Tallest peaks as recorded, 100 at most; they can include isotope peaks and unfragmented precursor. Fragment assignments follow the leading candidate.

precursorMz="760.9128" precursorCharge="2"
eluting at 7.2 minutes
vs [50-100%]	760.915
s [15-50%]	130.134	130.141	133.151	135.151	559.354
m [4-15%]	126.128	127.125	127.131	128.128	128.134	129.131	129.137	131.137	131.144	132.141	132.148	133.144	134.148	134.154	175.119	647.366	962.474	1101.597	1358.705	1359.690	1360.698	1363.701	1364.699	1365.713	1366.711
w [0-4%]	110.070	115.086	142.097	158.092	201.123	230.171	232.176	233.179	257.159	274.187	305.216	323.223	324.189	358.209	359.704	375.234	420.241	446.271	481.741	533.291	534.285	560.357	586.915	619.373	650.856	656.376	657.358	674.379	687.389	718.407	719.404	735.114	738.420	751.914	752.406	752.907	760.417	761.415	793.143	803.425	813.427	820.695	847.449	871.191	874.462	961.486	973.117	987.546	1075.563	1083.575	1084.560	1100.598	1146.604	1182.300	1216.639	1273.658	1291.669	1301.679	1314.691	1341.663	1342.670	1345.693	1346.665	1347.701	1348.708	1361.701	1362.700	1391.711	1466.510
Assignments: 175.12 is y1+, 274.19 is y2+, 375.23 is y3+, 446.27 is y4+, 559.35 is y5+, 674.38 is y6+, 803.43 is y7+, 874.46 is y8+, 987.55 is y9+, 1101.60 is y10+, 420.24 is b1+, 534.29 is b2+, 647.37 is b3+, 718.41 is b4+, 847.45 is b5+, 962.47 is b6+, 1075.56 is b7+, 1146.60 is b8+, 158.09 is y1-NH3+, 257.16 is y2-NH3+, 358.21 is y3-NH3+, 656.38 is y6-H2O+, 657.36 is y6-NH3+, 1083.58 is y10-H2O+, 1084.56 is y10-NH3+, 619.37 is a3+, 751.91 is parent-H2O++, 752.41 is parent-NH3++, 760.92 is parent++, 201.12 is int TV, 305.22 is tag ion, 126.13 is tag reporter, 127.13 is tag reporter, 127.13 is tag reporter, 128.13 is tag reporter, 128.13 is tag reporter, 129.13 is tag reporter, 129.14 is tag reporter, 130.13 is tag reporter, 130.14 is tag reporter, 131.14 is tag reporter, 131.14 is tag reporter, 132.14 is tag reporter, 132.15 is tag reporter, 133.14 is tag reporter, 133.15 is tag reporter, 134.15 is tag reporter, 134.15 is tag reporter, 135.15 is tag reporter, 560.36 is y5+ isotope, 719.40 is b4+ isotope, 752.91 is parent-NH3++ isotope, 761.42 is parent++ isotope
Matches:
* (+304.21)-DNLAQ(+0.98)DLATVR: confident, 99%
Mods: a TMTpro tag on the N-terminus and deamidation on Q5
Monoisotopic mass: 1519.8167 Da
Explained intensity: 80%
Bond coverage: 10 of 10
Protein: Glial fibrillary acidic protein (GFAP, P14136)
Residues: 142-152
Species: Homo sapiens

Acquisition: The sample was obtained from Homo sapiens. Conditions of this sample: run type: fraction series; material: spinal cord tissue; extract: high-pH reversed-phase peptide fraction; fraction: 57. Protein digestion was performed with trypsin. Note that the data were acquired on Orbitrap Astral with HCD fragmentation.